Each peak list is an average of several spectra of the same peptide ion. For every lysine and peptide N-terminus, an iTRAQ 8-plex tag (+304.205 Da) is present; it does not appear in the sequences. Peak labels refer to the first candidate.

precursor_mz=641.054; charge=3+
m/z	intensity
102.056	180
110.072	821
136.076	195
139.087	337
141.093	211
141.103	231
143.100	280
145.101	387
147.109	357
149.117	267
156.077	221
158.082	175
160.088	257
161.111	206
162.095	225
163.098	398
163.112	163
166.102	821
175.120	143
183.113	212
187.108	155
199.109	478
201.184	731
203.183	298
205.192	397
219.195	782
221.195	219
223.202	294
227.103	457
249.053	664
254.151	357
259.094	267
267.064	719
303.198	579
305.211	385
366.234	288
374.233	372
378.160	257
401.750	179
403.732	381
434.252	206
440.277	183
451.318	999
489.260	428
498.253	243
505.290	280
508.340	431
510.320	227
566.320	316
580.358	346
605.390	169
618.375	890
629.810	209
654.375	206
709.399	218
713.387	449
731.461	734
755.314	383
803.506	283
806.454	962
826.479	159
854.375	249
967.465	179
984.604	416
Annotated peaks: 102.056 -> Imm-E; 305.211 -> cleaved tag; 403.732 -> y4^2+; 434.252 -> b1; 451.318 -> y1; 505.290 -> b2; 580.358 -> y2; 618.375 -> b3; 709.399 -> y3; 731.461 -> b4; 806.454 -> y4; 984.604 -> b7-18
Likeliest peptide: EALLAVTIPEEK
Estimated confidence: 0.99
Theoretical neutral mass: 1920.1393 Da
Bonds covered: 8 of 11
Protein match: L-threonine dehydratase biosynthetic IlvA (ilvA, P04968)
Residues: 338-349
Organism: Escherichia coli

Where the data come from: Sample origin: Escherichia coli. Acquired with HCD fragmentation.